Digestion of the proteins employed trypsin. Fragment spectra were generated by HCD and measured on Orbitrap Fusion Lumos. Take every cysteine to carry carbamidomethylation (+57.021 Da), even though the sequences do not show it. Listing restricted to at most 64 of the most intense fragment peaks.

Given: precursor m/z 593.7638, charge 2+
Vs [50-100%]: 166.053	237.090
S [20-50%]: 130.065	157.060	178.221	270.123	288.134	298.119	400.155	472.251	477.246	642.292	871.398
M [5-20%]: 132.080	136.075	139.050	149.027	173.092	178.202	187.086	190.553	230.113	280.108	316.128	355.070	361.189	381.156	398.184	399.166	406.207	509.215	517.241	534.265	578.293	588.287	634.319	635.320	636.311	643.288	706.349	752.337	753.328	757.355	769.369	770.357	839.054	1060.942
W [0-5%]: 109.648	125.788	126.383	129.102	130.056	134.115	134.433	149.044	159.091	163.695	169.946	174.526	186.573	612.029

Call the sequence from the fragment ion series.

The neutral mass is 1185.513 Da for the 2+ precursor at m/z 593.7638.

For the y series, read from the C-terminus and start from water plus a proton (19.018):
y1 166.053: +147.035 = M(+15.99)
y2 237.090: +71.037 = A
y3 400.155: +163.065 = Y
y? 642.292: +242.137 = a mass that would fit E + L/I, or K + N
y? 770.357: +128.065 = Q
y? 871.398: +101.041 = T
From the final y ion to the whole peptide (MH+): 315.12 = a mass that would fit E + W

So far the sequence reads [gap 315.12]TQ[gap 242.137]YAM(ox), with masses in place of the unread parts.

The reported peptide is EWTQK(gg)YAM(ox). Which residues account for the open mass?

315.12: EW, 315.122 by calculation
242.137: K(gg), 242.138 by calculation
Calculated mass 1185.512 Da; observed 1185.513 Da.

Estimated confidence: 99%
What each peak is:
  166.053 y1
  237.090 y2
  642.292 y4
  288.134 a2
  298.119 b2-18
  871.398 y6
  477.246 int. K(gg)YA
  400.155 y3
  472.251 int. TQK(gg)
  635.320 int. TQK(gg)Y
  753.328 y5-17
  406.207 int. K(gg)Y
  173.092 y2-64
  136.075 imm Y
  316.128 b2
  706.349 y5-64
  770.357 y5
  399.166 b3-18
  230.113 int. TQ
  534.265 int. QK(gg)Y
  578.293 y4-64
  769.369 b5-18
  159.091 imm W